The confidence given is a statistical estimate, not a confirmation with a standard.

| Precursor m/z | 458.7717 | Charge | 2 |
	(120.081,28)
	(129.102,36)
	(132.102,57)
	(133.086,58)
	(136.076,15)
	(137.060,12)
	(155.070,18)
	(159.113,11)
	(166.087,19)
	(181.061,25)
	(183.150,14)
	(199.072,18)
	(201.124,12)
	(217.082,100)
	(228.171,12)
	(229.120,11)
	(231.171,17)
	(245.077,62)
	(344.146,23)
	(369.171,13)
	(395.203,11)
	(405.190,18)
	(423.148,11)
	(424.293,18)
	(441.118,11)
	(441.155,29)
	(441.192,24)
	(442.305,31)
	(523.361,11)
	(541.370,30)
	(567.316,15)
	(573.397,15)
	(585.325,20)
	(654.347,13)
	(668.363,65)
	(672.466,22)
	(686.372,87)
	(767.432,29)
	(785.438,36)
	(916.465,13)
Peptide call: DEVKITVI 99%
Mods: none
Chemical formula: C41H73N9O14
Theoretical neutral mass: 915.5277 Da
Precursor mass error: +1.3 ppm
Species: Homo sapiens
Explained peaks: 132.10: y1, 201.12: internal TV, 217.08: a2, 228.17: internal VK, 229.12: internal EV, 231.17: y2, 245.08: b2, 344.15: b3, 442.31: internal VKIT, 567.32: b5-H2O, 573.40: y5, 585.33: b5, 668.36: b6-H2O, 672.47: y6, 686.37: b6, 767.43: b7-H2O, 785.44: b7

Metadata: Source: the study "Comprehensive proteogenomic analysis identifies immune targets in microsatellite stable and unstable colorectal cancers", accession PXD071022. organism=Homo sapiens. Recorded for this sample: material: primary tumor tissue (large intestine); clinical group: colorectal adenocarcinoma; extract: HLA class I peptides (W6/32 immunoprecipitation). The experiment did not involve protease digestion of the sample. Instrument used: Orbitrap Ascend.